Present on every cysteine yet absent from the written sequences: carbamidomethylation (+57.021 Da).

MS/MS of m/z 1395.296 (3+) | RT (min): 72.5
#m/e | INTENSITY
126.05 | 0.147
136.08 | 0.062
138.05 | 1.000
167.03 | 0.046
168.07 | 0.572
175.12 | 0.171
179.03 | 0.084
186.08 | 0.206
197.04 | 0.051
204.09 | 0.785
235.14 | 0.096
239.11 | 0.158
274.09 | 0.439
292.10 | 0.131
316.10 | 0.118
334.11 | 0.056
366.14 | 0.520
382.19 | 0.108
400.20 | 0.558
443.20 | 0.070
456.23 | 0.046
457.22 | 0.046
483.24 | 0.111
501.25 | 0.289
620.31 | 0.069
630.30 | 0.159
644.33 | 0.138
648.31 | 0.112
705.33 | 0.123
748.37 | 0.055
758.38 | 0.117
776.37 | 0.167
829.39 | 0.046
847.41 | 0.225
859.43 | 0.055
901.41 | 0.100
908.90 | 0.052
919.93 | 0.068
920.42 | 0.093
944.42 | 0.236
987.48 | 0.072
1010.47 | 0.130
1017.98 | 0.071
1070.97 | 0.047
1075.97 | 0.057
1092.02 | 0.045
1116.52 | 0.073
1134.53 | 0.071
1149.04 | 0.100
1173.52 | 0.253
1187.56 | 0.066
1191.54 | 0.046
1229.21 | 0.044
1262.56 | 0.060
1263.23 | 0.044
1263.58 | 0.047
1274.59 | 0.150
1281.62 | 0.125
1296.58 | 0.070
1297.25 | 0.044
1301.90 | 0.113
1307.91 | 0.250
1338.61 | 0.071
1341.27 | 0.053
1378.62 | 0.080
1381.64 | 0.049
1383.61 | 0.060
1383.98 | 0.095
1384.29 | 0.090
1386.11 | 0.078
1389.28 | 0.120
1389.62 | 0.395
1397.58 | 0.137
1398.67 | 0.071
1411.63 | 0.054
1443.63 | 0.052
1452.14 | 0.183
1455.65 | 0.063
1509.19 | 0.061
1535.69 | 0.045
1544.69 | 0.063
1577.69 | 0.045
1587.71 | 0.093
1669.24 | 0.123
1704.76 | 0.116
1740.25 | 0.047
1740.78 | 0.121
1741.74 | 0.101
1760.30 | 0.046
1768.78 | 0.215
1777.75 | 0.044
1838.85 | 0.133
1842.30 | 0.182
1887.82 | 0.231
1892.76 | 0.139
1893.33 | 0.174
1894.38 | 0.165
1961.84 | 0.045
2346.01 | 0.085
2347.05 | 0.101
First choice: YVHTFGAAYSAIDGNRDPVFDAGSCTHSAEQTNPWWR
Confidence: 0.99
Other contenders: nothing close
Modifications: only the fixed ones; Elemental formula: C185H259N53O58S; Explained intensity: 51%; Bonds covered: 22 of 36; Protein: Fucose binding lectin (B5AXH0); Observed mass: 4182.866 Da
Peak assignments:
- 175.12: y1 +R
- 644.33: y4 +PWW
- 758.38: y5 +N
- 859.43: y6 +T
- 987.48: y7 +Q
- 1116.52: y8 +E
- 1187.56: y9 +A
- 1274.59: y10 +S
- 1411.63: y11 +H
- 908.90: y15 2+
- 1887.82: y16 +A
- 944.42: y16 2+
- 2346.01: y20
- 1173.52: y20 2+
- 1452.14: y25 2+
- 1587.71: y28 2+ +SAI
- 1669.24: y29 2+ +Y
- 1704.76: y30 2+ +A
- 1740.25: y31 2+ +A
- 1768.78: y32 2+ +G
- 1842.30: y33 2+ +F
- 1307.91: y35 3+ +HT
- 400.20: b3 +YVH
- 501.25: b4 +T
- 648.31: b5 +F
- 705.33: b6 +G
- 776.37: b7 +A
- 847.41: b8 +A
- 1010.47: b9 +Y
- 1281.62: b12 +SAI
- 1838.85: b17
- 919.93: b17 2+
- 1017.98: b19 2+ +PV
- 1149.04: b21 2+ +FD
- 1455.65: b27 2+
- 1741.74: y14-H2O
- 1386.11: y24-NH3 2+
- 1443.63: y25-NH3 2+
- 1535.69: y27-NH3 2+
- 1760.30: y32-NH3 2+
- 382.19: b3-H2O
- 483.24: b4-H2O
- 630.30: b5-H2O
- 829.39: b8-H2O
- 1378.62: b13-H2O
- 235.14: a2
- 1389.28: parent-H2O 3+
- 1389.62: parent-NH3 3+
- 239.11: HT internal
- 443.20: HTFG internal
- 136.08: Imm-Y
- 920.42: b17 2+ isotope

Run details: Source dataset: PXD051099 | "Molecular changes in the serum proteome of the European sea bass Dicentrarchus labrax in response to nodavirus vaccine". This one is from Dicentrarchus labrax. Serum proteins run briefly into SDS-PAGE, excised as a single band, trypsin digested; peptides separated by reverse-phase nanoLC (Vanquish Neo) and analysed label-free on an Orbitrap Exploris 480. Sample details: material: blood serum. Cleavage enzyme: trypsin. Acquisition instrument: Orbitrap Exploris 480.